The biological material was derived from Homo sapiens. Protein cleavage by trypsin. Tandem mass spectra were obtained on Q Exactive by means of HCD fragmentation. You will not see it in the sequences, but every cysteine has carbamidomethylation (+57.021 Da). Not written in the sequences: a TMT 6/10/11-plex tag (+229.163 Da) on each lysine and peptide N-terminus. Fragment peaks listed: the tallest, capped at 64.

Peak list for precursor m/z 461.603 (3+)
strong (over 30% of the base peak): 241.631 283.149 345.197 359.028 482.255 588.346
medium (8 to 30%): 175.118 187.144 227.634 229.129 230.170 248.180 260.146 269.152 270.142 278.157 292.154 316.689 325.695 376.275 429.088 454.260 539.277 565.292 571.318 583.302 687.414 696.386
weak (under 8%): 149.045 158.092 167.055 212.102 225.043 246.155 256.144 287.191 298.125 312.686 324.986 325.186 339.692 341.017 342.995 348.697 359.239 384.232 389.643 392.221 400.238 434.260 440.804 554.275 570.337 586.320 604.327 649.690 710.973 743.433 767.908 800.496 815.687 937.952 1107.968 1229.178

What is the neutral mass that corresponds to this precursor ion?
Subtract 1.00728 from the m/z and multiply the result by 3: 1381.787 Da.

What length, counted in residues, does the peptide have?
Peptide length = 10 residues.

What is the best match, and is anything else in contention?
- DHTLVQTIAR	99%

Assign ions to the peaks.
y1 175.118, y2 246.155, y3 359.239, y5 588.346, y6 687.414, y7 800.496, b1 345.197, b2 482.255, b2^2+ 241.631, b3 583.302, b3^2+ 292.154, b4 696.386, b4^2+ 348.697, y1-NH3 158.092, y2-NH3 229.129, y5-H2O 570.337, y5-NH3 571.318, b3-H2O 565.292, b3-H2O^2+ 283.149, b4-H2O^2+ 339.692, a2 454.260, cleaved tag 230.170

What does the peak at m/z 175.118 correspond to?
Ion: y1. m/z: 175.118. Corresponds to the last residue (R), charge 1+.